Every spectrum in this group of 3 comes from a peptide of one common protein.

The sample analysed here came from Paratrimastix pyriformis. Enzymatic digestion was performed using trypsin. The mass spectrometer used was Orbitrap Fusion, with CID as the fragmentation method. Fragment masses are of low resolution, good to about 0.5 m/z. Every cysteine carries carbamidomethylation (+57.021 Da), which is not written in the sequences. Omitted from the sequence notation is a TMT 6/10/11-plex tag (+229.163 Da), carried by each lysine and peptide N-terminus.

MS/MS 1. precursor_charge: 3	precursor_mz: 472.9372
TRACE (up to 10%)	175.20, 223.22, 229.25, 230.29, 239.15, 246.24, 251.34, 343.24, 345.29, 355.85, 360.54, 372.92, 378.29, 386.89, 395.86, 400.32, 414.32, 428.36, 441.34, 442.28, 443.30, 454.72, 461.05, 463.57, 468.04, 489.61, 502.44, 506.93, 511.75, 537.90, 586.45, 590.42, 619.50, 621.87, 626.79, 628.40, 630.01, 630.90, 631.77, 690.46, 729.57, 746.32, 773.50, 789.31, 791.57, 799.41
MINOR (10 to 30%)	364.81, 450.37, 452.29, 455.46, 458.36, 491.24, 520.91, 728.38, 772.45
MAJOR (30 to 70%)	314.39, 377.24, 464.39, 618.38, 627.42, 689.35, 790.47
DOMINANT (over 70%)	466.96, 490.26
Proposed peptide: IAGFATHLMAR
Confidence in the match: 0.99
Annotation: 175.20 (y1), 246.24 (y2), 314.39 (y5^2+), 343.24 (b1), 364.81 (y6^2+), 377.24 (y3), 378.29 (y3 M+1), 400.32 (y7^2+), 414.32 (b2), 455.46 (b7-H2O^2+), 464.39 (b7^2+), 466.96 (prec-H2O^3+), 490.26 (y4), 491.24 (y4 M+1), 502.44 (y9^2+), 520.91 (b8^2+), 537.90 (y10^2+), 586.45 (b9^2+), 618.38 (b4), 619.50 (b4 M+1), 621.87 (b10^2+), 627.42 (y5), 628.40 (y5 M+1), 689.35 (b5), 690.46 (b5 M+1), 728.38 (y6), 729.57 (y6 M+1), 772.45 (b6-H2O), 773.50 (b6-H2O M+1), 790.47 (b6), 791.57 (b6 M+1), 799.41 (y7)

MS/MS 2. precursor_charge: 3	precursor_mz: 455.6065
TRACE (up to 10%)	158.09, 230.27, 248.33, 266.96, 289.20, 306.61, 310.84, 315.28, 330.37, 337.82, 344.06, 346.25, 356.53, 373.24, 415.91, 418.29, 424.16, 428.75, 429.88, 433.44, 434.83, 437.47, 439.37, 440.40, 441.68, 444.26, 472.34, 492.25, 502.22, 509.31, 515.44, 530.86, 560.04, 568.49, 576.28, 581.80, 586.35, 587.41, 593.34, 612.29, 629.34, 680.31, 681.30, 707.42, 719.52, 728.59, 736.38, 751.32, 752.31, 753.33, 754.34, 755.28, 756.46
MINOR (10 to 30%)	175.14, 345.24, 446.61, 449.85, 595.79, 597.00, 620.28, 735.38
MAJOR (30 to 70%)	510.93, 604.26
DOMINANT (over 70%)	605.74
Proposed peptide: DFQVNKR
Confidence in the match: 0.99
Annotation: 175.14 (y1), 345.24 (b1), 437.47 (y5^2+), 449.85 (prec-H2O^3+), 492.25 (b2), 510.93 (y6^2+), 595.79 (b6^2+), 620.28 (b3), 719.52 (b4)

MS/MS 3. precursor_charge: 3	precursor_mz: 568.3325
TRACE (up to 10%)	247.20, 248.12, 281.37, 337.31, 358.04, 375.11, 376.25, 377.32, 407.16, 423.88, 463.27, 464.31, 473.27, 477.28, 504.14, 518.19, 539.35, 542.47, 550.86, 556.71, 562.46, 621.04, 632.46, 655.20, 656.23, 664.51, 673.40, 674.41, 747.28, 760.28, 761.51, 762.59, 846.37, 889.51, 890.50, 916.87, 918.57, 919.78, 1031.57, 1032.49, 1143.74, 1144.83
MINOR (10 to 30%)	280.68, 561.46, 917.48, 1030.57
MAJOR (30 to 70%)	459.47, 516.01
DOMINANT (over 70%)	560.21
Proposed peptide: VCEEVAIIPSK
Confidence in the match: 0.99
Annotation: 280.68 (y3^2+), 337.31 (y4^2+), 376.25 (y1), 377.32 (y1 M+1), 423.88 (b5^2+), 459.47 (b6^2+), 463.27 (y2), 464.31 (y2 M+1), 516.01 (b7^2+), 560.21 (y3), 621.04 (b9^2+), 664.51 (b10^2+), 673.40 (y4), 747.28 (b4), 846.37 (b5), 917.48 (b6), 918.57 (b6 M+1), 1030.57 (b7), 1031.57 (b7 M+1), 1143.74 (b8), 1144.83 (b8 M+1)

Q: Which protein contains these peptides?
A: 40S ribosomal protein S17-B (PAPYR_7054, A0ABQ8UDV4).

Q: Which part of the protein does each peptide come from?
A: DFQVNKR (229-235), VCEEVAIIPSK (236-246), IAGFATHLMAR (252-262).

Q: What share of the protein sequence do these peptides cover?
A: 29 of 353 residues (8%).